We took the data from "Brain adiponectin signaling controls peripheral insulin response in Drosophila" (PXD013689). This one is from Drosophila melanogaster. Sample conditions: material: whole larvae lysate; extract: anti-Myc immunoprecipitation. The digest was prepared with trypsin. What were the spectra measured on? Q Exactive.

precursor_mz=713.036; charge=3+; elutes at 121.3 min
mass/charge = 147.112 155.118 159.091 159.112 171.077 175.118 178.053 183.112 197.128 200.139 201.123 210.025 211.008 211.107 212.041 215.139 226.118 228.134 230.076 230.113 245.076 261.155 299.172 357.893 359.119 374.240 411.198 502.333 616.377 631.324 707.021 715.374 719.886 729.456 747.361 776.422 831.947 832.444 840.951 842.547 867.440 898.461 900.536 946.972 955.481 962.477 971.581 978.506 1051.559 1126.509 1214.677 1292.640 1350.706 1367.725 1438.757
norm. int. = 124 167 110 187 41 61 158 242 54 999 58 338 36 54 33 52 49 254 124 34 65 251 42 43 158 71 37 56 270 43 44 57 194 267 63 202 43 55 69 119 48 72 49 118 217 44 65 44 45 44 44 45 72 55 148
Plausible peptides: {"NLNDEIAH[Oxidation]QDELINKLNK": "90%"}
PTMs: oxidation on H8
Theoretical neutral mass: 2136.0811 Da
Matched intensity: 65%
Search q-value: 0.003
Residues whose order the peaks leave open: N1-L2, Q9-D10
Peaks accounted for: y1 +K = 147.112, y2 +N = 261.155, y3 +L = 374.240, y4 +K = 502.333, y5 +N = 616.377, y6 +I = 729.456, y7 +L = 842.547, y8 +E = 971.581, y10 +QD = 1214.677, y11 +H[Oxidation] = 1367.725, y12 +A = 1438.757, y12 2+ = 719.886, y13 2+ +I = 776.422, y14 2+ +E = 840.951, y15 2+ +D = 898.461, y16 2+ +N = 955.481, b2 +NL = 228.134, y11-NH3 = 1350.706, y14-H2O 2+ = 831.947, y14-NH3 2+ = 832.444, y16-NH3 2+ = 946.972, b2-NH3 = 211.107, a2 = 200.139, parent-H2O 3+ = 707.021, internal ND = 230.076, internal DE = 245.076, internal NDE = 359.119